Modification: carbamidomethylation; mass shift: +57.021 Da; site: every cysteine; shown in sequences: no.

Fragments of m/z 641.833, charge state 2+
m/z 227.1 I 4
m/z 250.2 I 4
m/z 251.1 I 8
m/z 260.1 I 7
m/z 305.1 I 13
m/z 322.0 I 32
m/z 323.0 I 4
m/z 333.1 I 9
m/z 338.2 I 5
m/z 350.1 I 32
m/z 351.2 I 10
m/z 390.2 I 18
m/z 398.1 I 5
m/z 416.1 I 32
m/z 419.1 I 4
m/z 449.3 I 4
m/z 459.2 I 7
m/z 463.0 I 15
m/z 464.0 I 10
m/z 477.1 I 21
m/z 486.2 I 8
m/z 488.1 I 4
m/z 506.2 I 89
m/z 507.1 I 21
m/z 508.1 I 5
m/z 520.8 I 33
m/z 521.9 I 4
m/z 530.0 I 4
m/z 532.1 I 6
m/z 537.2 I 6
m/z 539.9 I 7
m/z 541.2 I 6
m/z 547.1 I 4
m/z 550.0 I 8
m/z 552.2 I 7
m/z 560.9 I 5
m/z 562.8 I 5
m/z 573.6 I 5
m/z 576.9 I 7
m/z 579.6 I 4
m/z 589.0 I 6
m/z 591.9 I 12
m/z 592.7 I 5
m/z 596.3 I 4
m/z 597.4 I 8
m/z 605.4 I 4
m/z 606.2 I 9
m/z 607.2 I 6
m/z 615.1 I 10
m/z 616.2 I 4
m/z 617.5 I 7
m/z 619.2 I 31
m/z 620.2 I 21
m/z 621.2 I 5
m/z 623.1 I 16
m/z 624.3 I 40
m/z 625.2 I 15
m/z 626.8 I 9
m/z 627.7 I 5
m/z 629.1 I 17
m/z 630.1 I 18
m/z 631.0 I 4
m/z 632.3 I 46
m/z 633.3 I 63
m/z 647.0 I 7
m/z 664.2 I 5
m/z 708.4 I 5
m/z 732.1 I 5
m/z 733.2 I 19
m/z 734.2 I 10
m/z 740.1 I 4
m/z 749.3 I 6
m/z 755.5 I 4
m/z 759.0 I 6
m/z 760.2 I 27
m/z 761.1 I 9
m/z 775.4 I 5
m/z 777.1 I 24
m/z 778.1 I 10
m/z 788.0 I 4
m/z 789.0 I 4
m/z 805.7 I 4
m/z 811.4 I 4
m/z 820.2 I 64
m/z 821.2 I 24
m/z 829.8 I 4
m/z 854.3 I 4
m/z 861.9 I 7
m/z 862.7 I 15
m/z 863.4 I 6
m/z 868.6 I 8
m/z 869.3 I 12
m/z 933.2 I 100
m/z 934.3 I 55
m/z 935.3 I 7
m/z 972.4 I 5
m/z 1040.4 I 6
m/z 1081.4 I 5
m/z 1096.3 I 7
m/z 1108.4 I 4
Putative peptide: WYLSNLPAYR (99%)
Modified residues: none; Formula: C62H87N15O15; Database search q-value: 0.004; Measured neutral mass: 1281.651 Da
Assigned peaks:
506.2	y4+
619.2	y5+
733.2	y6+
820.2	y7+
933.2	y8+
1096.3	y9+
350.1	b2+
463.0	b3+
664.2	b5+
1108.4	b9+
488.1	y4-H2O+
532.1	b4-H2O+
760.2	b6-NH3+
322.0	a2+
749.3	a6+
632.3	parent-H2O++
351.2	b2+ M+1
507.1	y4+ M+1
734.2	y6+ M+1
761.1	b6-NH3+ M+1
821.2	y7+ M+1
934.3	y8+ M+1

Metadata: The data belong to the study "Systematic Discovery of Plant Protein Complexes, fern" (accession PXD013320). Taxon: Ceratopteris richardii. Native protein complexes of fern (Ceratopteris richardii) frond extract were separated by size exclusion chromatography to profile co-fractionating proteins. Runs are consecutive fractions of a single separation, with no treatment comparison. Digestion was done with trypsin. The mass spectrometer was Orbitrap Fusion. Expect fragment mass errors of up to 0.5 m/z.